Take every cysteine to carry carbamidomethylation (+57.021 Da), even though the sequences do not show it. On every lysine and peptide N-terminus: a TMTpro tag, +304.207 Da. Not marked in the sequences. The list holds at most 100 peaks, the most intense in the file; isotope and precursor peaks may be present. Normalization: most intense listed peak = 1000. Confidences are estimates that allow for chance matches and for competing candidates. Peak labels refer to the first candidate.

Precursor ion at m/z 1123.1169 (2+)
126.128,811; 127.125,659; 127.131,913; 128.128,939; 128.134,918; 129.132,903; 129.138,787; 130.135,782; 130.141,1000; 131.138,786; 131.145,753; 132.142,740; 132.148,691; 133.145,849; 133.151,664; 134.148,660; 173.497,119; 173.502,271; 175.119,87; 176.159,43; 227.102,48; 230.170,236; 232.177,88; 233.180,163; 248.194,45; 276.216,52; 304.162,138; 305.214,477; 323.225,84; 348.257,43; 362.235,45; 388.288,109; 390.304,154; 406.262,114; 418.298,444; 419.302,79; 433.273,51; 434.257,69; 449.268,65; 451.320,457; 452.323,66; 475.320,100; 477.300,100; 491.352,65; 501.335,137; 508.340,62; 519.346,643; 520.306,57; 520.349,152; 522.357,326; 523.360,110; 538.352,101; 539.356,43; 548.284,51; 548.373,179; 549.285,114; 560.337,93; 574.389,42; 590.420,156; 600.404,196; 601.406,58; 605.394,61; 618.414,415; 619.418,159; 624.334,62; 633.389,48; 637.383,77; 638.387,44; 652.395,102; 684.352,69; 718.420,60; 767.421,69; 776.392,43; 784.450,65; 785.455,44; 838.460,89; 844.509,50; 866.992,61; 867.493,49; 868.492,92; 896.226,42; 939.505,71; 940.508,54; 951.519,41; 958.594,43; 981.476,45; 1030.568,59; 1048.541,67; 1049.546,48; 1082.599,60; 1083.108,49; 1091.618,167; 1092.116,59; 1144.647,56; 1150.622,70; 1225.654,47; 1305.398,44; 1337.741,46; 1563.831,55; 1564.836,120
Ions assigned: y1 at 451.320; y2 at 538.352; y3 at 652.395; y4 at 767.421; y5 at 838.460; y6 at 939.505; b1 at 406.262; b2 at 477.300; b3 at 624.334; b6 at 981.476; b3-CH4SO at 560.337; b7-CH4SO at 1030.568; whole tag at 305.214; reporter ion at 126.128; reporter ion at 127.125; reporter ion at 127.131; reporter ion at 128.128; reporter ion at 128.134; reporter ion at 129.132; reporter ion at 129.138; reporter ion at 130.135; reporter ion at 130.141; reporter ion at 131.138; reporter ion at 131.145; reporter ion at 132.142; reporter ion at 132.148; reporter ion at 133.145; reporter ion at 133.151; reporter ion at 134.148; y1 iso1 at 452.323; y2 iso1 at 539.356; y6 iso1 at 940.508
Shortlist: {"TAM[Oxidation]WGNLLVTADNSK": "probable, 90%"}
PTMs: oxidation on M3
Formula: C86[13C]14H163N21[15N]4O30S
Theoretical neutral mass: 2244.2069 Da
Mass error: +5.5 ppm
Matched intensity: 67%
Backbone bonds with an ion: 10 of 14
Order taken from the database: W4-N6, L7-V9

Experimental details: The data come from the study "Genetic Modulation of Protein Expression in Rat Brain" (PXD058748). Species sampled: Rattus norvegicus. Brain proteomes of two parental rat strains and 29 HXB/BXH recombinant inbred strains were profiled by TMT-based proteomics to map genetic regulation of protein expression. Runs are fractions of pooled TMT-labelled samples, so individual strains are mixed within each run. The sample: material: whole brain. Cleaved with trypsin. Fragment spectra were generated by HCD and measured on Orbitrap Fusion.